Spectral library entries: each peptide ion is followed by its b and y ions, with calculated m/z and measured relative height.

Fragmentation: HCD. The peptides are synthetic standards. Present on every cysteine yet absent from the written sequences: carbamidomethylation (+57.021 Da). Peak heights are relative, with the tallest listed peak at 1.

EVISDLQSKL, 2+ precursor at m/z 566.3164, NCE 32
132.1019(0.05) "y1"
229.1183(0.43) "b2"
260.1969(0.12) "y2"
342.2024(0.03) "b3"
347.2289(0.22) "y3"
395.7189(0.01) "y7(2+)"
429.2344(0.04) "b4"
452.2609(0.04) "y8(2+)"
475.2875(0.14) "y4"
544.2613(0.01) "b5"
588.3715(0.24) "y5"
657.3454(0.01) "b6"
703.3985(0.28) "y6"
790.4305(1.00) "y7"
903.5146(0.63) "y8"
1002.5830(0.02) "y9"

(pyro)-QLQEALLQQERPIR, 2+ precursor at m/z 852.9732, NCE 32
175.1190(0.62) "y1"
225.1234(0.08) "b2"
288.2030(0.02) "y2"
353.1819(0.74) "b3"
385.2558(0.60) "y3"
463.7620(0.06) "y7(2+)"
482.2245(0.89) "b4"
520.3040(0.07) "y8(2+)"
541.3569(0.37) "y4"
553.2617(1.00) "b5"
576.8460(0.09) "y9(2+)"
612.3646(0.64) "y10(2+)"
666.3457(0.34) "b6"
670.3995(0.03) "y5"
676.8859(0.06) "y11(2+)"
740.9152(0.07) "y12(2+)"
779.4298(0.10) "b7"
798.4581(0.05) "y6"
926.5167(0.05) "y7"
1035.5470(0.01) "b9"
1039.6007(0.06) "y8"
1152.6848(0.03) "y9"
1223.7219(0.02) "y10"
1320.6907(0.14) "b11"
1352.7645(0.02) "y11"
1530.8275(0.10) "b13"

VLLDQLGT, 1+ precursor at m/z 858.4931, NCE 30
120.0655(0.05) "y1"
177.0870(0.08) "y2"
213.1598(1.00) "b2"
290.1711(0.08) "y3"
326.2438(0.35) "b3"
418.2296(0.12) "y4"
441.2708(0.37) "b4"
569.3293(0.63) "b5"
682.4134(0.24) "b6"
739.4349(0.11) "b7"

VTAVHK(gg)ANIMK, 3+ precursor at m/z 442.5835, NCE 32
147.1128(0.47) "y1"
201.1234(0.24) "b2"
272.1605(0.04) "b3"
278.1533(0.47) "y2"
391.2374(0.04) "y3"
478.2607(1.00) "y7(2+)"
505.2803(0.10) "y4"
527.7949(0.36) "y8(2+)"
563.3135(0.41) "y9(2+)"
576.3174(0.33) "y5"
590.3188(0.03) "b10(2+)"
613.8373(0.94) "y10(2+)"
818.4553(0.50) "y6"
955.5142(0.37) "y7"
1054.5826(0.08) "y8"

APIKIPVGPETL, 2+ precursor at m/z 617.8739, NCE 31
132.1019(0.16) "y1"
169.0972(0.35) "b2"
233.1496(0.74) "y2"
282.1812(0.20) "b3"
388.7551(0.03) "b8(2+)"
410.2762(0.35) "b4"
437.2815(0.09) "b9(2+)"
459.2449(0.24) "y4"
501.8028(0.21) "b10(2+)"
516.2664(0.28) "y5"
523.3602(1.00) "b5"
552.3266(0.14) "b11(2+)"
582.3553(0.23) "y11(2+)"
615.3348(0.05) "y6"
620.4130(0.09) "b6"
712.3876(0.74) "y7"
719.4814(0.43) "b7"
776.5029(0.52) "b8"
825.4716(0.20) "y8"
953.5666(0.27) "y9"
1002.5983(0.47) "b10"
1066.6506(0.26) "y10"
1103.6459(0.07) "b11"

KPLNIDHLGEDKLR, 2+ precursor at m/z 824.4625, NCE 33
175.1190(0.67) "y1"
226.1550(0.17) "b2"
288.2030(0.10) "y2"
339.2391(0.15) "b3"
416.2980(0.64) "y3"
566.3661(0.12) "b5"
655.3466(0.19) "y11(2+)"
681.3930(0.31) "b6"
711.8886(0.21) "y12(2+)"
717.3890(0.50) "y6"
760.4150(1.00) "y13(2+)"
830.4730(0.29) "y7"
931.5359(0.08) "b8"
967.5320(0.79) "y8"
1082.5588(0.49) "y9"
1195.6429(0.19) "y10"
1232.6270(0.17) "b11"
1309.6859(0.33) "y11"
1519.8228(0.10) "y13"

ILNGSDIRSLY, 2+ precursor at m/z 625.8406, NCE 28
182.0812(0.18) "y1"
227.1754(0.35) "b2"
295.1652(0.02) "y2"
341.2183(0.07) "b3"
398.2398(0.01) "b4"
478.7616(0.02) "b9(2+)"
485.2718(0.01) "b5"
512.7565(0.05) "y9(2+)"
538.2984(0.07) "y4"
569.2986(0.06) "y10(2+)"
600.2988(0.01) "b6"
651.3824(0.17) "y5"
766.4094(0.10) "y6"
853.4414(0.11) "y7"
910.4629(0.33) "y8"
956.5160(0.04) "b9"
1024.5059(1.00) "y9"
1069.6000(0.03) "b10"
1137.5898(0.13) "y10"

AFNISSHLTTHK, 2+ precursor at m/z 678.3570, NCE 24
147.1128(0.12) "y1"
219.1128(0.14) "b2"
284.1717(0.11) "y2"
333.1557(0.61) "b3"
385.2194(0.15) "y3"
446.2398(0.20) "b4"
486.2671(0.23) "y4"
512.2827(0.10) "y9(2+)"
533.2719(0.08) "b5"
569.3042(0.84) "y10(2+)"
599.3511(0.10) "y5"
605.3042(0.31) "b11(2+)"
642.8384(0.22) "y11(2+)"
736.4100(0.18) "y6"
757.3628(0.07) "b7"
823.4421(0.30) "y7"
870.4468(0.13) "b8"
910.4741(1.00) "y8"
971.4945(0.13) "b9"
1023.5582(0.25) "y9"
1072.5422(0.10) "b10"
1137.6011(0.22) "y10"
1209.6011(0.15) "b11"

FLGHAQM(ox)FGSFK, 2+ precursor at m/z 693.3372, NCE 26
147.1128(0.14) "y1"
261.1598(0.11) "b2"
294.1812(0.13) "y2"
318.1812(0.05) "b3"
381.2133(0.05) "y3"
438.2347(0.10) "y4"
455.2401(0.21) "b4"
526.2772(0.19) "b5"
534.7502(0.45) "y9(2+)"
546.7502(0.02) "b10(2+)"
563.2609(1.00) "y10(2+)"
585.3031(0.09) "y5"
619.8030(0.28) "y11(2+)"
654.3358(0.07) "b6"
732.3385(0.09) "y6"
801.3712(0.05) "b7"
860.3971(0.19) "y7"
931.4342(0.43) "y8"
948.4396(0.03) "b8"
1005.4611(0.04) "b9"
1068.4932(0.06) "y9"
1092.4932(0.06) "b10"
1125.5146(0.29) "y10"
1239.5615(0.06) "b11"

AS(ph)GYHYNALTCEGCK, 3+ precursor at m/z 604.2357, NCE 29
147.1128(0.05) "y1"
307.1435(0.04) "y2"
327.1227(0.05) "y5(2+)"
364.1649(0.17) "y3"
377.6465(0.12) "y6(2+)"
434.1886(0.02) "y7(2+)"
437.1500(0.04) "b7(2+)"
472.6685(0.02) "b8(2+)"
493.2075(0.18) "y4"
653.2382(0.43) "y5"
676.7897(0.07) "y11(2+)"
754.2858(1.00) "y6"
758.3214(0.02) "y12(2+)"
786.8322(0.07) "y13(2+)"
867.3699(0.14) "y7"
870.3313(0.03) "y14(2+)"
873.2927(0.02) "b7"
938.4070(0.07) "y8"
944.3298(0.12) "b8"
1052.4500(0.08) "y9"
1215.5133(0.07) "y10"

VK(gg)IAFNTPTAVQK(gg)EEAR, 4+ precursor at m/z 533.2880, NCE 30
175.1190(0.07) "y1"
246.1561(0.19) "y2"
342.2136(0.12) "b2"
373.6932(0.08) "y5(2+)"
375.1987(0.21) "y3"
394.2267(0.04) "b6(2+)"
414.8861(0.14) "y10(3+)"
444.7505(0.05) "b7(2+)"
455.2976(0.04) "b3"
487.2567(0.08) "y7(2+)"
504.2412(0.33) "y4"
522.7753(0.06) "y8(2+)"
526.3348(0.18) "b4"
573.2991(0.10) "y9(2+)"
621.8255(1.00) "y10(2+)"
628.8535(0.04) "b11(2+)"
672.3493(0.10) "y11(2+)"
673.4032(0.18) "b5"
746.3792(0.25) "y5"
787.4461(0.23) "b6"
874.4377(0.28) "y6"
888.4938(0.04) "b7"
973.5061(0.16) "y7"
1044.5432(0.16) "y8"
1145.5909(0.05) "y9"

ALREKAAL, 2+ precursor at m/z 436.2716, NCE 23
132.1019(0.10) "y1"
185.1284(0.03) "b2"
203.1390(0.23) "y2"
274.1761(0.04) "y3"
299.6872(0.02) "b5(2+)"
335.2057(0.18) "b6(2+)"
341.2296(0.03) "b3"
344.2110(0.01) "y6(2+)"
370.7243(1.00) "b7(2+)"
400.7531(0.03) "y7(2+)"
402.2711(0.01) "y4"
470.2722(0.03) "b4"
531.3137(0.02) "y5"
598.3671(0.23) "b5"
669.4042(0.36) "b6"
687.4148(0.04) "y6"
740.4413(0.11) "b7"